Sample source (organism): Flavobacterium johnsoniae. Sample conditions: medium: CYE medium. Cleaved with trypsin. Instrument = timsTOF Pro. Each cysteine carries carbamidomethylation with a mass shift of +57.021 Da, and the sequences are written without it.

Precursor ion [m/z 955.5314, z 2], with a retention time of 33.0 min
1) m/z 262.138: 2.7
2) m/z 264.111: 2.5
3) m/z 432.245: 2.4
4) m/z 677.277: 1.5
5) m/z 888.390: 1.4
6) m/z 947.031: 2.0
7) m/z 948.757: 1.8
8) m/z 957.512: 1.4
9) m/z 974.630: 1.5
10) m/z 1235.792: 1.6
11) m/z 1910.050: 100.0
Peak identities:
m/z 262.138: y2
m/z 432.245: y4
m/z 947.031: parent-NH3++
m/z 1235.792: y11
m/z 1910.050: parent
Likeliest peptide: SSHYEAPIRKPLVIGDK
Match confidence: tentative